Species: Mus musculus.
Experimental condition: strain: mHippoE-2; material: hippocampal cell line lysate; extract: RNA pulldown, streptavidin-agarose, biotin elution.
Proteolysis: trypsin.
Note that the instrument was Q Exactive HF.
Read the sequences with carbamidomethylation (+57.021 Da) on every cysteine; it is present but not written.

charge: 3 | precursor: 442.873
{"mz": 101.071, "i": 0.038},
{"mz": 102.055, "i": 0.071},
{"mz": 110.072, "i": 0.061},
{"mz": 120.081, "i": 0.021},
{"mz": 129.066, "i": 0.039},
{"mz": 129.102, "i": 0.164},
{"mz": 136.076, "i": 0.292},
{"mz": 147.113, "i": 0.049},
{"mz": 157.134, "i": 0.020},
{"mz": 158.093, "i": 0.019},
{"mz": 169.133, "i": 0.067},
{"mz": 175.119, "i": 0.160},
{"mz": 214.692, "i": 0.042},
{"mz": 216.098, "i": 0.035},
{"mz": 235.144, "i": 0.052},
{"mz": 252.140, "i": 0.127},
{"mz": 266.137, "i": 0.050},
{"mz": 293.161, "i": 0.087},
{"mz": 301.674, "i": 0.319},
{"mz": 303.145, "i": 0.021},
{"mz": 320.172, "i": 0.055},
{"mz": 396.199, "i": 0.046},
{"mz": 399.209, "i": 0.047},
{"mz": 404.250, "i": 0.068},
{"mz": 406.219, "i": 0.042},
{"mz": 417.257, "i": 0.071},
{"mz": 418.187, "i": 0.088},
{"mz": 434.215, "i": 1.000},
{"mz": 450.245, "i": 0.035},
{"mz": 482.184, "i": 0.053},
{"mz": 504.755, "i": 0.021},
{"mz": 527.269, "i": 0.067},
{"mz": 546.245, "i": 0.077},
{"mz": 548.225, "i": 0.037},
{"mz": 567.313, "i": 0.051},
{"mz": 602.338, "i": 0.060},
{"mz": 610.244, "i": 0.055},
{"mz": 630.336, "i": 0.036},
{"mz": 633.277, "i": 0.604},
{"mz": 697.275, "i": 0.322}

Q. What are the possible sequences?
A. YRNPVSQCM(ox)R, probability 99%

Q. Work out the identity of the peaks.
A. {"101.071": "immonium Q", "136.076": "immonium Y", "158.093": "y1-NH3", "175.119": "y1", "216.098": "SQ internal", "266.137": "b4 2+", "303.145": "b2-NH3", "320.172": "b2", "406.219": "a3", "418.187": "y3-CH4SO", "434.215": "b3", "482.184": "y3", "546.245": "y4-CH4SO", "602.338": "a5", "610.244": "y4", "630.336": "b5", "633.277": "y5-CH4SO", "697.275": "y5"}

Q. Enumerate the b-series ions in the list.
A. b2, b3, b4 and b5.